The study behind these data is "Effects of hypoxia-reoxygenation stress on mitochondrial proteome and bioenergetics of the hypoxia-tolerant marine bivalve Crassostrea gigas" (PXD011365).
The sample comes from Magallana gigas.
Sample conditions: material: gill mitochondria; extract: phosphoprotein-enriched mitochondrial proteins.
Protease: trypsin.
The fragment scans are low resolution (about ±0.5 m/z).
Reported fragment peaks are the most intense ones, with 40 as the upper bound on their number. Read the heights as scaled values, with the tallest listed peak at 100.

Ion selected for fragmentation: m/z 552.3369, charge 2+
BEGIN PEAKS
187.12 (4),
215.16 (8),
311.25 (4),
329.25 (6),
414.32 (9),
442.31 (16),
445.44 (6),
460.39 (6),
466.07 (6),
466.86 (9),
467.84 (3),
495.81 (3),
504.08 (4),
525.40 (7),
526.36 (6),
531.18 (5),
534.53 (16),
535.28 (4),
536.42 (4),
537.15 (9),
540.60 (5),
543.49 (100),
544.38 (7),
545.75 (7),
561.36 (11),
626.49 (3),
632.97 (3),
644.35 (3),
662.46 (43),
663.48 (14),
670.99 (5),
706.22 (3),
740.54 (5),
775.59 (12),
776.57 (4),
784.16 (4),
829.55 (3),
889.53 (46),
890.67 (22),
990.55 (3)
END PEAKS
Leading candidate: LTNLTTSILK (very high)
PTMs: none; Matched intensity: 74%; Measured neutral mass: 1102.659 Da; Residues the ladder does not order: S7-K10
Annotation:
* 543.49 = prec-H2O^2+
* 889.53 = y8
* 662.46 = y6
* 890.67 = y8 iso1
* 442.31 = b4
* 663.48 = y6 iso1
* 775.59 = y7
* 561.36 = y5
* 414.32 = a4
* 215.16 = b2
* 525.40 = b5-H2O
* 445.44 = y8^2+
* 460.39 = y4
* 329.25 = b3
* 187.12 = a2
* 311.25 = b3-H2O
* 776.57 = y7 iso1
* 495.81 = y9^2+
* 626.49 = b6-H2O
* 990.55 = y9